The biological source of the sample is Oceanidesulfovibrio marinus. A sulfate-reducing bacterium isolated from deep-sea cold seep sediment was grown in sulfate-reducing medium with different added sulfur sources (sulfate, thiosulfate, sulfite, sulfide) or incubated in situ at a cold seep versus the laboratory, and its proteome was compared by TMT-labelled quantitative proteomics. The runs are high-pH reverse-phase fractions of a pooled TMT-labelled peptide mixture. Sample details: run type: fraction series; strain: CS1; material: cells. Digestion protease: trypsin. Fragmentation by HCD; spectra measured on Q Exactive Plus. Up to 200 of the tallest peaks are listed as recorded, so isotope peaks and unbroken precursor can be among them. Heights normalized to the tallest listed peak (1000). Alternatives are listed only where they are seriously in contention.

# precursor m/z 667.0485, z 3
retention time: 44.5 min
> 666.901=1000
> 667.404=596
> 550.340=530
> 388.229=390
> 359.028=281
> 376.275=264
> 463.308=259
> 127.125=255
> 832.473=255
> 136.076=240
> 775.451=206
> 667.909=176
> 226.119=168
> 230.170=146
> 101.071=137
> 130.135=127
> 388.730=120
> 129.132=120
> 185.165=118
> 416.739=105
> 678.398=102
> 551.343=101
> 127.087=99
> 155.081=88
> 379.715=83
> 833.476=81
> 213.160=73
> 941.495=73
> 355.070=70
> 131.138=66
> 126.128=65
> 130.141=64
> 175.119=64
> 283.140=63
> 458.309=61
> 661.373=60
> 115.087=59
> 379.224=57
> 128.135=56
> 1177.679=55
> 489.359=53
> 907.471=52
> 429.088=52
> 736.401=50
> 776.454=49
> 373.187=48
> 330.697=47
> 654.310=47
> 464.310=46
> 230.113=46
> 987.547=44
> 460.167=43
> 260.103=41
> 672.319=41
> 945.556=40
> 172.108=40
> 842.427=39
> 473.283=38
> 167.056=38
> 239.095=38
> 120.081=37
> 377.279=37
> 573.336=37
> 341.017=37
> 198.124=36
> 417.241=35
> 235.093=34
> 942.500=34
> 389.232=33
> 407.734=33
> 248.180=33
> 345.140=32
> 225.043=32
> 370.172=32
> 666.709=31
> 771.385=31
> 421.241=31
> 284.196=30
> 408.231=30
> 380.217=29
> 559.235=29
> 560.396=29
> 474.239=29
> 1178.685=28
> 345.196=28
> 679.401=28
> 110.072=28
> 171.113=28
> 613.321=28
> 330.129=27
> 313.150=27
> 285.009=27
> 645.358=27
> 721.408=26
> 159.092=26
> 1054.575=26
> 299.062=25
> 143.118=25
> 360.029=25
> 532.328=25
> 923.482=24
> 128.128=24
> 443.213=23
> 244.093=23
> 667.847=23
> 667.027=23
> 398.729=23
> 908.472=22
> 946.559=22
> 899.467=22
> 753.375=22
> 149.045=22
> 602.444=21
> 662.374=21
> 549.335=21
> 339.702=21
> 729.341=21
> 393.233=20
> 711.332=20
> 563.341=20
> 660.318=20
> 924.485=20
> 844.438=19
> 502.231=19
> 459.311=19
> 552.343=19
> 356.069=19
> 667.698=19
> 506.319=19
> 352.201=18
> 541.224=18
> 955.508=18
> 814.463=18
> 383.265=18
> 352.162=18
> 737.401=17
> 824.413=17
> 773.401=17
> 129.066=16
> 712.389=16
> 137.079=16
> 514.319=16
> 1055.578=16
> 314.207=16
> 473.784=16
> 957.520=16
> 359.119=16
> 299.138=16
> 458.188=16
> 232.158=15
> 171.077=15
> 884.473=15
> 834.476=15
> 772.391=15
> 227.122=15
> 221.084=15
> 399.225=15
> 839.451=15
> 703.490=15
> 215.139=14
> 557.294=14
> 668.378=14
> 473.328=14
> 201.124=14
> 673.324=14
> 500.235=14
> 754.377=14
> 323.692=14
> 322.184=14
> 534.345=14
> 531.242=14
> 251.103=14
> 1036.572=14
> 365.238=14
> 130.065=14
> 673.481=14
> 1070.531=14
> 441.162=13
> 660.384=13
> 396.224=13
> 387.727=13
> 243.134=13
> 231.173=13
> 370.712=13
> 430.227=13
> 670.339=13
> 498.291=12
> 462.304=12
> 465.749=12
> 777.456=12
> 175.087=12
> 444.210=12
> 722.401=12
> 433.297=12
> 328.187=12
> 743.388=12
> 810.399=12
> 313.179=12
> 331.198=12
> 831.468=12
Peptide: LVTQDDVLGIIGPQSSK(tmt) (confidence 0.99)
Modified residues: a TMT 6/10/11-plex tag on K17
Calculated monoisotopic mass: 1998.1200 Da
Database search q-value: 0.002
Protein: ABC transporter substrate-binding protein (DQK91_13695, A0A6P1ZF97)
Protein positions: 90-106
Protein's organism: Oceanidesulfovibrio marinus
Peak annotations: immonium Q (101.071); reporter (126.128); int(GP-CO) (127.087); reporter (127.125); reporter (128.128); reporter (128.135); reporter (129.132); reporter (130.135); reporter (130.141); reporter (131.138); int(LG-CO) (143.118); int(GP) (155.081); int(LG) (171.113); a2 (185.165); int(PQ-CO) (198.124); int(VT) (201.124); b2 (213.160); int(PQ) (226.119); int(PQ) M+1 (227.122); int(TQ) (230.113); intact tag (230.170); intact tag M+1 (231.173); y2 2+ (232.158); int(QD) (244.093); int(GPQ) (283.140); int(LGI) (284.196); int(PQS) (313.150); b3 (314.207); int(DVL) (328.187); int(DDV) (330.129); y4-H2O 2+ (330.697); y4-H2O 2+ M+1 (331.198); y4 2+ (339.702); int(TQD) (345.140); int(QDD) (359.119); int(GPQS) (370.172); y1 (376.275); y1 M+1 (377.279); y5-H2O 2+ (379.224); y5-NH3 2+ (379.715); y5-NH3 2+ M+1 (380.217); int(VLGI) (383.265); y5 2+ (388.229); y5 2+ M+1 (388.730); y5 2+ M+2 (389.232); int(IGPQ) (396.224); y6-H2O 2+ (407.734); y6 2+ (416.739); y6 2+ M+1 (417.241); int(DDVL) (443.213); int(VTQD) (444.210); int(QDDV) (458.188); int(TQDD) (460.167); y2 (463.308); y2 M+1 (464.310); y7 2+ (473.283); y7 2+ M+1 (473.784); y3-H2O (532.328); y9-H2O 2+ (549.335); y3 (550.340); y3 M+1 (551.343); y3 M+2 (552.343); b5 (557.294); b6-H2O (654.310); y4-H2O (660.384); prec-NH3 3+ (661.373); b6 (672.319); b6 M+1 (673.324); y4 (678.398); y4 M+1 (679.401); a7 (743.388); b7-H2O (753.375); b7-H2O M+1 (754.377); b7 (771.385); b7 M+1 (772.391); y5 (775.451); y5 M+1 (776.454); y5 M+2 (777.456); y6-H2O (814.463); y6 (832.473); y6 M+1 (833.476); y6 M+2 (834.476); b8 (884.473); b9-H2O (923.482); b9-H2O M+1 (924.485); b9 (941.495); b9 M+1 (942.500); y7 (945.556); y7 M+1 (946.559); b10-H2O (1036.572); b10 (1054.575); b10 M+1 (1055.578)